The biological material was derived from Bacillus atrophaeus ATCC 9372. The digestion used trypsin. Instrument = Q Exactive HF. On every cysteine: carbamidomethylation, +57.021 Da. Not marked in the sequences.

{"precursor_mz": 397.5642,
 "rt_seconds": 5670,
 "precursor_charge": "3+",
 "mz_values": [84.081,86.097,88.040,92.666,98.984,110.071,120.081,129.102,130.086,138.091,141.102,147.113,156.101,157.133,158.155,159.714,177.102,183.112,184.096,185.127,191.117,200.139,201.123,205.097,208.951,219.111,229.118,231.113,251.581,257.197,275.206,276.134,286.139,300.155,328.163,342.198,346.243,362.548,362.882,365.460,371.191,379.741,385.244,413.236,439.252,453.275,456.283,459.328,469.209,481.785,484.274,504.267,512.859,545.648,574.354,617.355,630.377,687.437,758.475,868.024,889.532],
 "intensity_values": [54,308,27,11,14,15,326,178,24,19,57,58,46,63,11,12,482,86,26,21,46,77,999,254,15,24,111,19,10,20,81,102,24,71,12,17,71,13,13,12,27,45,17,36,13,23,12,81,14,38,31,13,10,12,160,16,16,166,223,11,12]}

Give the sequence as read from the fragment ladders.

The precursor m/z of 397.5642 at charge 3+ translates to a neutral mass of 1189.671 Da.

y ladder, read from the C-terminal end, beginning with water plus a proton (19.018):
y1 147.113: +128.095 = K
y2 275.206: +128.093 = K
y3 346.243: +71.037 = A
y4 459.328: +113.085 = L/I
y5 574.354: +115.026 = D
y6 687.437: +113.083 = L/I
y7 758.475: +71.038 = A
Whole peptide (MH+) minus the last y ion: 432.20 = a gap that this step does not resolve

Beginning at a proton (1.007), read the b ions from the N-terminus:
b2 229.118: +228.111 = a gap that fits D + L/I, or E + V, or M + P (order open)
b3 286.139: +57.021 = G

b 286.139 plus y 758.475 differs from the neutral mass plus two protons by 147.07 = F

The steps fix [228.111 Da]GFALDLAKK, where a mass stands for residues that they leave open. L = Leu or Ile.

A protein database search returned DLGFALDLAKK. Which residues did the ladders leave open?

- DL: calculated 228.111, observed 228.111
The whole peptide comes to 1189.671 Da, against 1189.671 measured.

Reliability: confident, 99%
Peaks accounted for:
imm. K-NH3 84.08
imm. L/I 86.10
a1 88.04
imm. F 120.08
y1-H2O 129.10
y1-NH3 130.09
y1 147.11
internal AL-CO 157.13
internal GF-CO 177.10
internal AL 185.13
internal FA-CO 191.12
internal AK 200.14
a2 201.12
internal GF 205.10
internal FA 219.11
b2 229.12
y2-H2O 257.20
y2 275.21
internal GFA 276.13
b3 286.14
internal ALD 300.16
y3 346.24
y7 2+ 379.74
internal ALDL 413.24
y8 2+ 453.28
y4 459.33
y9 2+ 481.79
y5 574.35
y6 687.44
y7 758.48